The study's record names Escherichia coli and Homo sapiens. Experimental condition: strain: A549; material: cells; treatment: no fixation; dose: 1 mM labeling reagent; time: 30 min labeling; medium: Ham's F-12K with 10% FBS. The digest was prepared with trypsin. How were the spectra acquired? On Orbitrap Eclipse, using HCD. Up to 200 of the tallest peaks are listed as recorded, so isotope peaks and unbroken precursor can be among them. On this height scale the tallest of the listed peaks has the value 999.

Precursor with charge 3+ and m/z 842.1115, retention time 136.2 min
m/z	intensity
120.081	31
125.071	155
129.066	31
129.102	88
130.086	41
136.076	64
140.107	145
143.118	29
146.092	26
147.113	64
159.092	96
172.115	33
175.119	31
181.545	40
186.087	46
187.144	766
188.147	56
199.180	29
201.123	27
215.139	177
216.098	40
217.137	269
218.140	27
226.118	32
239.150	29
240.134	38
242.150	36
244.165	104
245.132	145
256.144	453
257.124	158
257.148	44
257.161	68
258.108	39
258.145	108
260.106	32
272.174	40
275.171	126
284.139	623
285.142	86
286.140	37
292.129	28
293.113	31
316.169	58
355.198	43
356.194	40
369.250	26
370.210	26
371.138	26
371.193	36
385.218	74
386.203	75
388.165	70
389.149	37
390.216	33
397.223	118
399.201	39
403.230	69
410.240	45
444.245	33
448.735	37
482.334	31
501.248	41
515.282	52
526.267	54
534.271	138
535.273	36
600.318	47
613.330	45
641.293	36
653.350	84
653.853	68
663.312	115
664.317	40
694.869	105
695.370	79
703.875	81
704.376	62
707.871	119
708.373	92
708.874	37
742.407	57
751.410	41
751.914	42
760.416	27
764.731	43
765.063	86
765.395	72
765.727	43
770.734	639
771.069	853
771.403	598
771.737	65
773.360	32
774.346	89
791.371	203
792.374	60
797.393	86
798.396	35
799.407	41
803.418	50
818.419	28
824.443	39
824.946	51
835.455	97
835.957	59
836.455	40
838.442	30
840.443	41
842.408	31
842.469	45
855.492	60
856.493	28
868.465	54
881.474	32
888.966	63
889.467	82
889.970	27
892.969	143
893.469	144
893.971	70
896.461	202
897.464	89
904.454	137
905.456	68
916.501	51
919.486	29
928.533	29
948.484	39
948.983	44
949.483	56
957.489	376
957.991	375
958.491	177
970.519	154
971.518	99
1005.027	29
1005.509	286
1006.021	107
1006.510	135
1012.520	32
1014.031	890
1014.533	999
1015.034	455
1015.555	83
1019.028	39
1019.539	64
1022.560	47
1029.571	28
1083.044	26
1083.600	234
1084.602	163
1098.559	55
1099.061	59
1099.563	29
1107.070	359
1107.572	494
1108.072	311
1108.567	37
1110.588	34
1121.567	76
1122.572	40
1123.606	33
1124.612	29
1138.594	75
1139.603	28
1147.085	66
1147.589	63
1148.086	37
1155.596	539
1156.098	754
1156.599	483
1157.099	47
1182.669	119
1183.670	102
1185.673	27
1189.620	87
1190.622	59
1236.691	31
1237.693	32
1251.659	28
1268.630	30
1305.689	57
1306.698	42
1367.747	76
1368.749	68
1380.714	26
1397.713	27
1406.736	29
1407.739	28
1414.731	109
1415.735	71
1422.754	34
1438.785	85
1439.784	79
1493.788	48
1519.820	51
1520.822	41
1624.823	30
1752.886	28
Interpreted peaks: 147.113 = y1+, 275.171 = y2+, 403.230 = y3+, 534.271 = y4+, 663.312 = y5+, 791.371 = y6+, 904.454 = y7+, 1005.509 = y8+, 1189.620 = y9+, 1414.731 = y11+, 707.871 = y11++, 835.455 = y13++, 892.969 = y14++, 957.489 = y15++, 1014.031 = y16++, 1107.070 = y17++, 1155.596 = y18++, 770.734 = y18+++, 215.139 = b2+, 1110.588 = b9+, 1519.820 = b12+, 760.416 = b12++, 129.102 = y1-H2O+, 130.086 = y1-NH3+, 257.161 = y2-H2O+, 258.145 = y2-NH3+, 385.218 = y3-H2O+, 386.203 = y3-NH3+, 773.360 = y6-H2O+, 774.346 = y6-NH3+, 1397.713 = y11-NH3+, 948.484 = y15-H2O++, 1005.027 = y16-H2O++, 1098.559 = y17-NH3++, 1147.085 = y18-NH3++, 751.410 = b12-H2O++, 187.144 = a2+, 226.118 = internal-PQ, 242.150 = internal-IQ, 256.144 = internal-PW-CO, 257.124 = internal-QQ, 258.108 = internal-QE, 260.106 = internal-MQ, 284.139 = internal-PW, 371.138 = internal-QEM-H2O, 371.193 = internal-IQE, 388.165 = internal-MQQ, 389.149 = internal-QEM, 397.223 = internal-IPW, 410.240 = internal-PQK[Propionyl], 526.267 = internal-PWLE, 641.293 = internal-PWLED, 797.393 = internal-PWLEDR, 159.092 = W immonium, 188.147 = a2+ isotope, 257.148 = internal-PW-CO isotope, 285.142 = internal-PW isotope, 535.273 = y4+ isotope, 664.317 = y5+ isotope, 708.373 = y11++ isotope, 708.874 = y11++ 2nd isotope, 751.914 = b12-H2O++ isotope, 771.069 = y18+++ isotope, 771.403 = y18+++ 2nd isotope, 771.737 = y18+++ 3rd isotope, 792.374 = y6+ isotope, 798.396 = internal-PWLEDR isotope, 835.957 = y13++ isotope, 836.455 = y13++ 2nd isotope, 893.469 = y14++ isotope, 893.971 = y14++ 2nd isotope, 905.456 = y7+ isotope, 948.983 = y15-H2O++ isotope, 949.483 = y15-H2O++ 2nd isotope, 957.991 = y15++ isotope, 958.491 = y15++ 2nd isotope, 1006.510 = y8+ isotope, 1014.533 = y16++ isotope, 1015.034 = y16++ 2nd isotope, 1099.061 = y17-NH3++ isotope, 1099.563 = y17-NH3++ 2nd isotope, 1107.572 = y17++ isotope, 1108.072 = y17++ 2nd isotope, 1108.567 = y17++ 3rd isotope, 1147.589 = y18-NH3++ isotope, 1148.086 = y18-NH3++ 2nd isotope, 1156.098 = y18++ isotope, 1156.599 = y18++ 2nd isotope, 1157.099 = y18++ 3rd isotope, 1190.622 = y9+ isotope, 1415.735 = y11+ isotope, 1520.822 = b12+ isotope
Peptide matches:
1. TIPWLEDRVPQK[Propionyl]TIQEMQQK: strong
Modifications: propionylation on K12
Formula: C112H182N30O34S
Theoretical neutral mass: 2523.3155 Da
Precursor error: -1.1 ppm
Bond coverage: 16 of 19
Source protein: Alpha-actinin-4 (ACTN4, O43707)
Species: Homo sapiens
Measured neutral mass: 2523.313 Da
Stretches of unproven order: T1-I2, R8-V9, P10-Q11